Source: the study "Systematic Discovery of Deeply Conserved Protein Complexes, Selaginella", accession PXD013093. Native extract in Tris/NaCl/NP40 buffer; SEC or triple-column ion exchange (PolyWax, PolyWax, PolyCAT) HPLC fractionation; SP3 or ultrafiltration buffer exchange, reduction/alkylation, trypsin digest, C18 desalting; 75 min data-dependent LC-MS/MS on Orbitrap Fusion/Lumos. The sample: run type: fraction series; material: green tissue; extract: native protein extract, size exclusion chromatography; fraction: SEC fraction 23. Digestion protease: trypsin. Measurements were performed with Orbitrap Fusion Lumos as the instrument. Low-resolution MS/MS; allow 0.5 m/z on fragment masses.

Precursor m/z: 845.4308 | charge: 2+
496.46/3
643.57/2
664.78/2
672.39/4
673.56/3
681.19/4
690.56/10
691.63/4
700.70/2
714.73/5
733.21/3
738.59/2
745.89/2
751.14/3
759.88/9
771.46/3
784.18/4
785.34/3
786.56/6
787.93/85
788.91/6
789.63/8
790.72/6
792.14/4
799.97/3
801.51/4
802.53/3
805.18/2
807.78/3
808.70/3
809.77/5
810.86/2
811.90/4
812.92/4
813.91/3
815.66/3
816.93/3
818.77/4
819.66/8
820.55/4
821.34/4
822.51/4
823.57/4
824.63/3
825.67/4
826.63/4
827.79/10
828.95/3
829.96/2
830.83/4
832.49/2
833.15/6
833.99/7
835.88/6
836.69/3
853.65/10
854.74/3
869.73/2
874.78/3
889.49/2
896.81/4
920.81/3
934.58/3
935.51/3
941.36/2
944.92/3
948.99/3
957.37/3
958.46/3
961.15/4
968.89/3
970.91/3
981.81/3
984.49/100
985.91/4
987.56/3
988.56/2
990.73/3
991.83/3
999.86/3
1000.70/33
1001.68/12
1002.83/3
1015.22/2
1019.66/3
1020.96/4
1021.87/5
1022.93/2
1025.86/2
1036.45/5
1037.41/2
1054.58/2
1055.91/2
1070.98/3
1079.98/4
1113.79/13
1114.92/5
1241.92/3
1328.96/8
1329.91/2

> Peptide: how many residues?
Number of residues: 14.

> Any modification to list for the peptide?
Yes, it is modified: oxidation on M10.

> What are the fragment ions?
mz,ion
496.46,y4+
853.65,y7+ +PLM[Oxidation]
1000.70,y8+ +F
1113.79,y9+ +I
1328.96,y11+ +SQ
690.56,b6+
819.66,b7-H2O+
691.63,b6+ isotope
854.74,y7+ isotope
1001.68,y8+ isotope
1114.92,y9+ isotope
1329.91,y11+ isotope

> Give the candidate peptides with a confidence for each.
VYVSQIFPLM[Oxidation]FSDK
Estimated probability: 99%